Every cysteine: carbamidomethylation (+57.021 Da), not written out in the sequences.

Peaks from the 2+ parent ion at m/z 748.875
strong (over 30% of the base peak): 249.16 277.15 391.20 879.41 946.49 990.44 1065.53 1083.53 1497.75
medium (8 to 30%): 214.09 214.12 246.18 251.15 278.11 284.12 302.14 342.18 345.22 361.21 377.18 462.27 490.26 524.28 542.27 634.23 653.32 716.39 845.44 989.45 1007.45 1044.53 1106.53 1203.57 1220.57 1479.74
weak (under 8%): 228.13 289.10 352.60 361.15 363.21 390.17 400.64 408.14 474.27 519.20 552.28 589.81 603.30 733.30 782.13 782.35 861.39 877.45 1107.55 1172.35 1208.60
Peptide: IYNVQPEYEDVK
Estimated confidence: 90%
Modifications: none; Calculated monoisotopic mass: 1495.7195 Da; Intensity explained: 52%; Bond coverage: 8 of 11; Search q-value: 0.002; From protein: Putative nickel insertion protein (SYNPCC7002_A1710, B1XPA6); Location: 376-387
Marked peaks:
mz,ion
246.18,y2
361.21,y3
653.32,y5
782.35,y6
879.41,y7
1007.45,y8
1106.53,y9
1220.57,y10
277.15,b2
391.20,b3
490.26,b4
861.39,y7-H2O
989.45,y8-H2O
1203.57,y10-NH3
990.44,b8-NH3
249.16,a2
363.21,a3
214.12,int(NV)
228.13,int(VQ)
278.11,int(YN)
342.18,int(NVQ)
377.18,int(YNV)
390.17,int(PEY)
408.14,int(YED)
634.23,int(PEYED)
733.30,int(PEYEDV)

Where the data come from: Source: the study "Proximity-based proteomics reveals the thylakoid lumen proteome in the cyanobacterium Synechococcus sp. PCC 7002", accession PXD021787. Organisms in this study: Synechococcus sp. and Picosynechococcus sp. PCC 7002. Experimental condition: strain: PCC 7002; material: cells; medium: A+ medium, 37 °C, continuous light; treatment: biotin-phenol 2.5 mM 30 min then H2O2 10 mM 1 min (APEX2 labelling); extract: streptavidin enrichment of biotinylated proteins, on-bead trypsin digest. Proteins were cut into peptides with trypsin. Instrument: Q Exactive HF-X. Where isotope peaks gave a fragment's charge, it was converted to its singly charged m/z.